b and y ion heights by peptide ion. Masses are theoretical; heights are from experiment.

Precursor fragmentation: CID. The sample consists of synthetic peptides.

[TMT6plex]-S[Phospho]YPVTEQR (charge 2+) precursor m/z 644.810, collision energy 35
267.138|3.0%[y4++] 303.178|100.0%[y2] 365.198|6.0%[y6++] 397.169|45.0%[b1]
432.220|12.0%[y3] 446.730|3.0%[y7++] 533.268|25.0%[y4] 560.232|17.0%[b2]
632.336|13.0%[y5] 657.285|3.0%[b3] 729.389|94.0%[y6] 756.353|32.0%[b4]
857.401|3.0%[b5] 892.452|99.0%[y7] 986.443|28.0%[b6] 1114.502|12.0%[b7]

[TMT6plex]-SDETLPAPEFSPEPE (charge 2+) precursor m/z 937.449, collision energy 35
374.156|1.0%[y3] 432.229|4.0%[b2] 471.209|20.2%[y4] 558.241|14.1%[y5]
561.272|2.0%[b3] 662.319|10.1%[b4] 705.309|10.1%[y6] 775.404|100.0%[b5]
834.352|7.1%[y7] 872.456|35.4%[b6] 931.404|1.0%[y8] 943.493|18.2%[b7]
1040.546|1.0%[b8] 1099.494|74.8%[y10] 1169.589|14.1%[b9] 1212.578|4.0%[y11]
1316.657|21.2%[b10] 1403.689|34.3%[b11] 1500.742|1.0%[b12] 1629.785|26.3%[b13]

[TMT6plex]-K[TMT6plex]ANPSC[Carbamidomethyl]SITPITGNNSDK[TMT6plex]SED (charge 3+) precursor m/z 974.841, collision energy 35
294.218|1.0%[b1++] 386.758|5.0%[b3++] 435.284|1.0%[b4++] 478.800|5.0%[b5++]
558.815|8.0%[b6++] 587.428|6.0%[b1] 602.331|38.0%[b7++] 648.299|5.0%[y10++]
658.873|44.0%[b8++] 707.377|14.0%[y4] 709.397|100.0%[b9++] 753.368|27.0%[y12++]
757.924|2.0%[b10++] 772.508|12.0%[b3] 803.892|13.0%[y13++] 814.466|22.0%[b11++]
822.404|5.0%[y5] 860.434|2.0%[y14++] 864.990|21.0%[b12++] 893.500|5.0%[b13++]
909.436|9.0%[y6] 950.522|6.0%[b14++] 956.593|3.0%[b5] 1007.543|4.0%[b15++]
1023.479|7.0%[y7] 1051.059|1.0%[b16++] 1108.573|9.0%[b17++] 1116.624|2.0%[b6]
1133.029|1.0%[y19++] 1137.522|5.0%[y8] 1194.544|20.0%[y9] 1203.656|3.0%[b7]
1295.591|17.0%[y10] 1316.740|11.0%[b8] 1330.718|7.0%[b19++] 1408.675|2.0%[y11]
1417.787|17.0%[b9] 1505.728|30.0%[y12] 1606.776|7.0%[y13] 1627.924|2.0%[b11]

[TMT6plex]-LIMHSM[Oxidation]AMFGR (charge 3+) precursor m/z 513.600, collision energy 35
175.119|10.3%[y1] 343.254|6.9%[b1] 362.723|55.2%[b4++] 364.665|3.4%[y6++]
379.209|24.1%[y3] 406.239|68.9%[b5++] 408.181|17.2%[y7++] 456.338|48.3%[b2]
476.710|17.2%[y8++] 479.756|34.5%[b6++] 510.249|3.4%[y4] 542.230|3.4%[y9++]
580.795|17.2%[b8++] 581.286|86.2%[y5] 587.379|100.0%[b3] 598.772|6.9%[y10++]
654.329|10.3%[b9++] 682.840|31.0%[b10++] 724.438|37.9%[b4] 728.322|24.1%[y6]
811.470|3.4%[b5] 815.354|34.5%[y7]

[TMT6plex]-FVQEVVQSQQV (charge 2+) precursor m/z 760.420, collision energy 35
246.145|10.9%[y2] 374.203|4.3%[y3] 377.239|4.3%[b1] 461.235|19.6%[y4]
476.307|8.7%[b2] 589.294|56.5%[y5] 604.366|6.5%[b3] 688.362|39.1%[y6]
733.408|10.9%[b4] 787.431|4.3%[y7] 832.477|60.9%[b5] 916.473|4.3%[y8]
931.545|100.0%[b6] 1044.532|6.5%[y9] 1059.604|63.1%[b7] 1146.636|21.7%[b8]
1274.694|39.1%[b9]

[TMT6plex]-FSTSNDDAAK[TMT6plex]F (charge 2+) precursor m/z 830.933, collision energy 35
377.239|10.0%[b1] 448.240|2.0%[y6++] 464.271|8.0%[b2] 523.344|21.0%[y2]
548.777|3.0%[y8++] 565.318|9.0%[b3] 594.381|17.0%[y3] 599.301|5.0%[y9++]
642.817|11.0%[y10++] 652.350|15.0%[b4] 665.418|100.0%[y4] 748.393|99.0%[b10++]
766.393|17.0%[b5] 780.445|67.0%[y5] 881.420|53.0%[b6] 895.472|7.0%[y6]
996.447|85.0%[b7] 1009.515|11.0%[y7] 1067.484|8.0%[b8] 1096.547|10.0%[y8]
1138.521|12.0%[b9] 1197.595|13.0%[y9] 1284.627|16.0%[y10]